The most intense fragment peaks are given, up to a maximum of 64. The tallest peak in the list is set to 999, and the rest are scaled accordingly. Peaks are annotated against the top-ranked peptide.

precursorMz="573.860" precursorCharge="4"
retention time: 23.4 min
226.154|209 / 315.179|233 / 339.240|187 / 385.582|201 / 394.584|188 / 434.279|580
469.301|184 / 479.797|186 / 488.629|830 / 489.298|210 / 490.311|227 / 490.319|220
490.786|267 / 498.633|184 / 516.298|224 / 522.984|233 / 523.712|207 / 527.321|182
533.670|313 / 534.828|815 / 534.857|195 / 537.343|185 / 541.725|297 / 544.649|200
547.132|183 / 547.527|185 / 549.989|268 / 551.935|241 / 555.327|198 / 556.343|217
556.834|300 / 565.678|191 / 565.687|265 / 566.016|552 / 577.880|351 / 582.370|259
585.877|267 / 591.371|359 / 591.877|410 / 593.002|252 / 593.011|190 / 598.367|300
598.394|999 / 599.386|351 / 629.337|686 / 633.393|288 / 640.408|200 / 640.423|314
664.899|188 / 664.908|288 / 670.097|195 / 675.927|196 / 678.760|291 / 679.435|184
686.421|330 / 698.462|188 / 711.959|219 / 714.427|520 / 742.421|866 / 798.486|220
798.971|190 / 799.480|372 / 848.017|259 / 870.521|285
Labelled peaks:
339.24  internal-PKL
490.79  b9-H2O 2+
556.34  b10 2+
565.68  b15 3+
582.37  y10-H2O 2+
598.39  y5
629.34  b6
675.93  b12-NH3 2+
711.96  y12 2+
714.43  a7
742.42  b7
798.49  b14 2+
848.02  b15 2+
870.52  b8
ID: AIRSSNLKQLKKVEVPKLLQ
Probability: 90%
Other candidates: none found
Theoretical neutral mass: 2291.4053 Da
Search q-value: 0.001
Protein: Leiomodin-1 (Lmod1, Q8BVA4)
Precursor neutral mass: 2291.411 Da
Order not shown by the fragments: A1-N6, Q9-L10, K11-E14, P16-Q20

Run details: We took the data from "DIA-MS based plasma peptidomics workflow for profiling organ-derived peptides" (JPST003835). The sample originates from Mus musculus. The sample: material: kidney; extract: endogenous peptide extract. Was there a digestion step? No, the peptides were measured without protease treatment. Instrument = timsTOF HT.